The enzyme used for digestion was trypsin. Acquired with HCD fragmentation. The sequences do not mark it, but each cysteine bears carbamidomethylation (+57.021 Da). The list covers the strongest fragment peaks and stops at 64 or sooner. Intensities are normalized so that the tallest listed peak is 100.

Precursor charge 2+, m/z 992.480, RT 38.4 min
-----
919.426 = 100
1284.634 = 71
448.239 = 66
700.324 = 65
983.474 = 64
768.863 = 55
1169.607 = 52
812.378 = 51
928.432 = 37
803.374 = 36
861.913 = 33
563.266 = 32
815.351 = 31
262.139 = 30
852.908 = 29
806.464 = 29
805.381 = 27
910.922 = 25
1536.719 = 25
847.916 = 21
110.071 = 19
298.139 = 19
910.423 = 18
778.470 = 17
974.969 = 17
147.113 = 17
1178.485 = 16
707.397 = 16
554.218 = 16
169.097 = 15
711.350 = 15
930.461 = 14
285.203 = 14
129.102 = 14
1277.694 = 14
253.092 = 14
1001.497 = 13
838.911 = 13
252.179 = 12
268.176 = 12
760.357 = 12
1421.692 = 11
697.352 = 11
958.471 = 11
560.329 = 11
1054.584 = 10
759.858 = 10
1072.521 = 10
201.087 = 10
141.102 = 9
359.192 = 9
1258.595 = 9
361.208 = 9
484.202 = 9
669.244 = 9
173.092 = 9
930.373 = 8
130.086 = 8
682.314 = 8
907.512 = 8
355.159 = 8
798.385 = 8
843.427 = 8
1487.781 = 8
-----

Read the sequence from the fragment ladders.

With m/z 992.480 and charge 2+, the precursor has a neutral mass of 1982.945 Da.

Reading the y ions from the C-terminus, with water plus a proton (19.018) as the start:
y1 147.113: +128.095 = K
y2 262.139: +115.026 = D
y3 361.208: +99.069 = V
y4 448.239: +87.031 = S
y5 563.266: +115.027 = D
y6 700.324: +137.058 = H
y7 815.351: +115.027 = D
y8 930.373: +115.022 = D
y10 1178.485: +248.112 = a mass that would fit F + T
Interval from the last y ion to the full peptide (MH+): 805.47 = residues left unassigned

For the b series, read from the N-terminus and start from a proton (1.007):
b2 285.203: +284.196 = a mass that would fit K + R
b? 560.329: +275.126 = a mass that would fit F + Q, or K + M(+15.99)
b? 707.397: +147.068 = F
b? 806.464: +99.067 = V
b? 907.512: +101.048 = T
b? 1054.584: +147.072 = F
b? 1169.607: +115.023 = D
b? 1284.634: +115.027 = D
b? 1421.692: +137.058 = H
b? 1536.719: +115.027 = D

That gives <gap 284.196><gap 275.126>FVTFDDHDSVDK; these steps do not settle the rest.

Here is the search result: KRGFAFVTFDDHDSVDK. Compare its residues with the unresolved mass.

KR weighs 284.196, for the gap of 284.196.
GFA weighs 275.127, for the gap of 275.126.
Calculated mass 1982.949 Da; observed 1982.945 Da.

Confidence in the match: high, 99%
Labelled peaks: [(110.07, "imm. H"), (129.10, "y(1)-H2O"), (130.09, "y(1)-NH3"), (147.11, "y(1)"), (253.09, "int DH"), (262.14, "y(2)"), (268.18, "b(2)-NH3"), (285.20, "b(2)"), (361.21, "y(3)"), (448.24, "y(4)"), (560.33, "b(5)"), (563.27, "y(5)"), (682.31, "y(6)-H2O"), (700.32, "y(6)"), (707.40, "b(6)"), (711.35, "b(12)++"), (759.86, "b(13)-H2O++"), (760.36, "b(13)-NH3++"), (768.86, "b(13)++"), (778.47, "a(7)"), (803.37, "b(14)-H2O++"), (806.46, "b(7)"), (812.38, "b(14)++"), (815.35, "y(7)"), (852.91, "b(15)-H2O++"), (861.91, "b(15)++"), (907.51, "b(8)"), (910.42, "b(16)-H2O++"), (910.92, "b(16)-H2O++ 13C"), (919.43, "b(16)++"), (928.43, "y(16)++"), (930.37, "y(8)"), (983.47, "precursor-H2O++"), (1054.58, "b(9)"), (1169.61, "b(10)"), (1178.49, "y(10)"), (1284.63, "b(11)"), (1421.69, "b(12)"), (1536.72, "b(13)")]